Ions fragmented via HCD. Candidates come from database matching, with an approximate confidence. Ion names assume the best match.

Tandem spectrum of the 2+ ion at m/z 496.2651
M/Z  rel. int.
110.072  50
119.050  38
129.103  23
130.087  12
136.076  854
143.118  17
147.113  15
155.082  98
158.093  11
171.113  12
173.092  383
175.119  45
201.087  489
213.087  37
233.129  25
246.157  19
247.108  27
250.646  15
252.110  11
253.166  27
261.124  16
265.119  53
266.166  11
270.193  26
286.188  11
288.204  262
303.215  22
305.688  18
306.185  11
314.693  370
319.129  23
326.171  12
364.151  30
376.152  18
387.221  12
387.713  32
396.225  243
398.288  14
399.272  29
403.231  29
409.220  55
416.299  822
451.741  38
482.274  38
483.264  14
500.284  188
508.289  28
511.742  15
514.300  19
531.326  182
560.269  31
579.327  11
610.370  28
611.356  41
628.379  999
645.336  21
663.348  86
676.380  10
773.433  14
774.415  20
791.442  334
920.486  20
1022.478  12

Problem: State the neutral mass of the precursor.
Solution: 990.516 Da; that is (m/z − 1.00728) times 2.

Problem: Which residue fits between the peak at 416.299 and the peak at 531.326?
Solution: The gap equals 115.027 and corresponds to aspartate (D), which has a residue mass of 115.027.

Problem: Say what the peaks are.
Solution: {"147.113": "y(1) +K", "303.215": "y(2) +R", "416.299": "y(3) +L", "531.326": "y(4) +D", "266.166": "y(4)++", "628.379": "y(5) +P", "314.693": "y(5)++", "791.442": "y(6) +Y", "396.225": "y(6)++", "920.486": "y(7) +E", "201.087": "b(2) +AE", "364.151": "b(3) +Y", "129.103": "y(1)-H2O", "130.087": "y(1)-NH3", "286.188": "y(2)-NH3", "398.288": "y(3)-H2O", "399.272": "y(3)-NH3", "514.300": "y(4)-NH3", "610.370": "y(5)-H2O", "611.356": "y(5)-NH3", "305.688": "y(5)-H2O++", "773.433": "y(6)-H2O", "774.415": "y(6)-NH3", "387.221": "y(6)-H2O++", "387.713": "y(6)-NH3++", "451.741": "y(7)-H2O++", "173.092": "a(2)", "213.087": "int. PD", "233.129": "int. YP-CO", "261.124": "int. YP", "270.193": "int. LR", "326.171": "int. PDL", "376.152": "int. YPD", "482.274": "int. PDLR", "136.076": "Y immonium"}

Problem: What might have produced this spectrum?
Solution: AEYPDLRK
Conf.: 0.99
Runners-up: none in contention

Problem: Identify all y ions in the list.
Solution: y1, y2, y3, y4, y5, y6 and y7.

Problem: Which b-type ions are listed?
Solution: b2 and b3.

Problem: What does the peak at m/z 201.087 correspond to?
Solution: m/z 201.087 = b(2); the first 2 residues (AE), charge 1+.

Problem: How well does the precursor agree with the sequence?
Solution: With a calculated m/z of 496.2640, the error comes to +2.2 ppm.